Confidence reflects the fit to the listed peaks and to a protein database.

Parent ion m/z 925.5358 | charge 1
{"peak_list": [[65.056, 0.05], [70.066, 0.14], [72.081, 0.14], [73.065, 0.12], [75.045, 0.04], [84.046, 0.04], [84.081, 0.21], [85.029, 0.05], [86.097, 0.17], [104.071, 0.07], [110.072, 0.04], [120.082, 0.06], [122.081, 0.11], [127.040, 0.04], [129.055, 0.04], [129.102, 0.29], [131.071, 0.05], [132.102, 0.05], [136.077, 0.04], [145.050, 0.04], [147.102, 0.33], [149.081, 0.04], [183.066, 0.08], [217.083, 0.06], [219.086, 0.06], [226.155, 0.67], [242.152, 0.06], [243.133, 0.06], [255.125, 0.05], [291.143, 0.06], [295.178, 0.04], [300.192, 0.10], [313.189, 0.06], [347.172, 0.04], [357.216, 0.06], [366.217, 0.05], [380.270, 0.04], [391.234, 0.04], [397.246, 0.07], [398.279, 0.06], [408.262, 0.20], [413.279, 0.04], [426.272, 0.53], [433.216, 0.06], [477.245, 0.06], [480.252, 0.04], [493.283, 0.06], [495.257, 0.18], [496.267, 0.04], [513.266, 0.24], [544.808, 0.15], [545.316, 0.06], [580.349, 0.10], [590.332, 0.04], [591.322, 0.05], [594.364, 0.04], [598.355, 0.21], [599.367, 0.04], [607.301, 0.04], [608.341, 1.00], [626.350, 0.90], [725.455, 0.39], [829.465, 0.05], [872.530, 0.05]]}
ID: AEPKSIPAL, probability 45% or IQAAELPAL, probability 40% or LAQAELPAI, probability 10%
The evidence is split between these peptides.
Observed mass: 924.529 Da
Labelled peaks, taking the likeliest candidate:
* 132.102 = y1
* 300.192 = y3
* 413.279 = y4
* 725.455 = y7
* 513.266 = b5
* 626.350 = b6
* 495.257 = b5-H2O
* 608.341 = b6-H2O
* 598.355 = a6
* 295.178 = int PKS-H2O
* 313.189 = int PKS
* 426.272 = int PKSI
* 594.364 = int PKSIPA
* 70.066 = immonium P
* 84.046 = immonium E-H2O
* 84.081 = immonium K-NH3
* 86.097 = immonium L/I

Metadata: Organism(s): Homo sapiens. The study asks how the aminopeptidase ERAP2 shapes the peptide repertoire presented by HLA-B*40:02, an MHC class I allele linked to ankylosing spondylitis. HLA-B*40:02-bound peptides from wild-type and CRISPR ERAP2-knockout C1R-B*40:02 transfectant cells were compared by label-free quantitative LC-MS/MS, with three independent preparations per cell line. Conditions of this sample: strain: HMy2.C1R transfected with HLA-B*40:02; material: B lymphoblastoid cells; extract: HLA class I-bound peptides (W6/32 immunoaffinity, acid elution). The peptides were analyzed without enzymatic digestion. Acquired on Q Exactive with HCD.